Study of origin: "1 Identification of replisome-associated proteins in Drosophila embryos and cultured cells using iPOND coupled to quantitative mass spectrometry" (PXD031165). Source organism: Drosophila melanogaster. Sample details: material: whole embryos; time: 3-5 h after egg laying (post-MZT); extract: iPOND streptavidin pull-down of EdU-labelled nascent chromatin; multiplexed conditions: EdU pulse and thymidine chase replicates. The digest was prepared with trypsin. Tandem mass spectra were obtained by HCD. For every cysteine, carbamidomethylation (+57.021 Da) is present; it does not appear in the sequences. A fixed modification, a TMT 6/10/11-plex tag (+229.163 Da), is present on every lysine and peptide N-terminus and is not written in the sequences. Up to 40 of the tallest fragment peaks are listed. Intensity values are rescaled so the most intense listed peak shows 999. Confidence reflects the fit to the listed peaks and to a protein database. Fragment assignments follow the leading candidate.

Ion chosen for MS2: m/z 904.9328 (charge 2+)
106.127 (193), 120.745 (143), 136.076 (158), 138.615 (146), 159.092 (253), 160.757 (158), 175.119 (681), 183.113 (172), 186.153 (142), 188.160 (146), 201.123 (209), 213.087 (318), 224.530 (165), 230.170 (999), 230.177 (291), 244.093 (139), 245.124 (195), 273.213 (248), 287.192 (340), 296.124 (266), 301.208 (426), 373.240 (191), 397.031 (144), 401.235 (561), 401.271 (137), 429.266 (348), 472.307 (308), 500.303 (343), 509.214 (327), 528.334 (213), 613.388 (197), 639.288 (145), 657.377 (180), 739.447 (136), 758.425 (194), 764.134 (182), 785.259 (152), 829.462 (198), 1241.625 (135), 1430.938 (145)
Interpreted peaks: {"tag ion": 230.170, "y1": 175.119, "b2": 401.235, "b3": 500.303, "b1": 287.192, "y4": 509.214, "a3": 472.307, "b6": 829.462, "b4": 613.388, "y2-NH3": 245.124, "a2": 373.240}
Proposed sequence: GNVLSELNEDSCSR [99%]
Mods: only the fixed ones; Chemical formula: C69[13C]4H122N21[15N]O29S; Monoisotopic mass: 1807.8573 Da; Mass error: -3.5 ppm; Bonds covered: 7 of 13; Observed mass: 1807.851 Da